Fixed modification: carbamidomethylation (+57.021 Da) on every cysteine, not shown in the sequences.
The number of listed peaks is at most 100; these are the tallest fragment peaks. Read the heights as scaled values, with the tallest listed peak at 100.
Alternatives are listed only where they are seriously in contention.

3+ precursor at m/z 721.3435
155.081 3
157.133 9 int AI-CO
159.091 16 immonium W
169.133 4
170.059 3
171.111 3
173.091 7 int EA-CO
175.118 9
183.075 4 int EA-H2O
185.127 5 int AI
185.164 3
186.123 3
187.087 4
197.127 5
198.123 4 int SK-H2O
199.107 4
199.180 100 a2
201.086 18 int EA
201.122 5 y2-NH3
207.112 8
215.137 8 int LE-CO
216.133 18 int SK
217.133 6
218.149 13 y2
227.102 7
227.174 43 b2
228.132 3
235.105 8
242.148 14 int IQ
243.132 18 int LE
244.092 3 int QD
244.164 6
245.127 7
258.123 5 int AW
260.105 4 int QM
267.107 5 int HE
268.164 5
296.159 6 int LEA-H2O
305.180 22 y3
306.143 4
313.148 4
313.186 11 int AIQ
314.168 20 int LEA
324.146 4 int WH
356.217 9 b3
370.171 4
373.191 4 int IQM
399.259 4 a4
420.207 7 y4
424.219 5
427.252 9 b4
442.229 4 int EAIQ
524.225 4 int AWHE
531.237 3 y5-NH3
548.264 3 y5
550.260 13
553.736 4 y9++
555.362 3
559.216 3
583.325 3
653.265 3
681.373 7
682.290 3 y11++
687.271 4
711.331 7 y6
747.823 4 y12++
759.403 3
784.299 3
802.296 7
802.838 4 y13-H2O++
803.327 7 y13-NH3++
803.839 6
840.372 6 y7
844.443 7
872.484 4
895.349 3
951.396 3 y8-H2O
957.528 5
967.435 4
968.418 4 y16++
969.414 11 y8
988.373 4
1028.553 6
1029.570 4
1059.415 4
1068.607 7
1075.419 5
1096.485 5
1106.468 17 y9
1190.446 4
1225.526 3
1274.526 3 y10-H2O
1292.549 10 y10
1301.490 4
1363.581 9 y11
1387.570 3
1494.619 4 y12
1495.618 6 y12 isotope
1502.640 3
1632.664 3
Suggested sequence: ILEAIQMAWHEEYQDSKA (high, 99%)
Formula: C96H144N24O31S; Calculated mass: 2161.0150 Da; Mass error: -2.9 ppm; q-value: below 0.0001; Protein match: Iron-sulfur cluster assembly protein IscX (iscX, A0A0K2GIC7); Residues: 53-70; Stretches of unproven order: I5-Q6, K17-A18

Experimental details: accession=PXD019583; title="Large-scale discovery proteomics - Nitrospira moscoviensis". Derived from Nitrospira moscoviensis. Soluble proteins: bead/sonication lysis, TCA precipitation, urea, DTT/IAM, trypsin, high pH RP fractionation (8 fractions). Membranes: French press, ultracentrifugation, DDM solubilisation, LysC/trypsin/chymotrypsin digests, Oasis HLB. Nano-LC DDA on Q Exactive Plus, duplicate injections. Sample conditions: run type: fraction series; strain: M-1; genome: NZ_CP011801.1; material: cells; medium: NOB mineral salts medium with nitrite; setting: membrane bioreactor, steady state; extract: soluble protein fraction, high pH reversed-phase fractionated; fraction: high pH fraction 6. Enzyme: trypsin.